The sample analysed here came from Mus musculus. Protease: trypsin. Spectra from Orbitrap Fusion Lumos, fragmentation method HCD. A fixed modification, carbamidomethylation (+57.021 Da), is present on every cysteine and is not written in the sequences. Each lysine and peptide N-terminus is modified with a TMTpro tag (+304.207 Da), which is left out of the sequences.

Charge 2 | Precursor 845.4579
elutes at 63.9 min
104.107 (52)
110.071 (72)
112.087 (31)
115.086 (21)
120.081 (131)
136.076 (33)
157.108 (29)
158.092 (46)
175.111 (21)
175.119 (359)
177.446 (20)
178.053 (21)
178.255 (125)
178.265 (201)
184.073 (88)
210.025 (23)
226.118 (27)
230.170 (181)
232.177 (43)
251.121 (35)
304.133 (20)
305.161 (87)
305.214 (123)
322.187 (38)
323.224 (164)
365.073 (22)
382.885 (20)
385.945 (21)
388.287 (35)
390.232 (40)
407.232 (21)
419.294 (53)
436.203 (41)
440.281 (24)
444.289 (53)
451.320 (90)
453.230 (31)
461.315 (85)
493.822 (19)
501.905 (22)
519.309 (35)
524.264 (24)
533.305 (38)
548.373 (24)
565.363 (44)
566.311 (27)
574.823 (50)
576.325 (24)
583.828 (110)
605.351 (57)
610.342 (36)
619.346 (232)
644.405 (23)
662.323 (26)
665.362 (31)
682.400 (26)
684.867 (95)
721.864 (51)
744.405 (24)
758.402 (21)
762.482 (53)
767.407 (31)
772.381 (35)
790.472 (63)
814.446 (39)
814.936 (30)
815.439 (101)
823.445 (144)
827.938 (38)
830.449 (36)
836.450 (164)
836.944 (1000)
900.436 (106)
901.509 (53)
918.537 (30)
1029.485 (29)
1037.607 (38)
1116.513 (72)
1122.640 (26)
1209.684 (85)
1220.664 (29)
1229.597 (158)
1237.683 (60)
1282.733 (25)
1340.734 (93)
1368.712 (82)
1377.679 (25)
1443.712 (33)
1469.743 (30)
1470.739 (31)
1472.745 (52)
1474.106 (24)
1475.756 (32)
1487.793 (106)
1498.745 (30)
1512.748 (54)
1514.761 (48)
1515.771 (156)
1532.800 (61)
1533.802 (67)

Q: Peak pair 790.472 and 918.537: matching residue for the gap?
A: The spacing comes out at 128.065. That corresponds to glutamine (Q), residue mass 128.059.

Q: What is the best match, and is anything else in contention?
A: {"RISEQFTAMFR": "high"}

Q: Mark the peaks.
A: precursor-NH3^2+ (836.944), y1 (175.119), b8^2+ (619.346), precursor-H2O^2+ (836.450), y10 (1229.597), immonium F (120.081), whole tag (305.214), b7^2+ (583.828), y7 (900.436), b9^2+ (684.867), y2-NH3 (305.161), b1 (461.315), a8 (1209.684), y9 (1116.513), b4 (790.472), b8 (1237.683), a4 (762.482), b5-NH3 (901.509), b7-H2O^2+ (574.823), y1-NH3 (158.092), y3-NH3 (436.203), y2 (322.187), b6^2+ (533.305), b8-H2O^2+ (610.342), y6 (772.381), immonium R-NH3 (112.087), y3 (453.230), b5 (918.537), b8-NH3 (1220.664), y1-H2O (157.108), y8 (1029.485), y4 (524.264), b3-NH3 (644.405), b10^2+ (758.402), internal TAM (304.133)

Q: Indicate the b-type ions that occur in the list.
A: b1, b4, b5, b6, b7, b8, b9 and b10.

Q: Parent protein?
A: Tubulin beta-3 chain (Tubb3, Q9ERD7), residues 380 to 390; it is shared, with other genes numbering 5.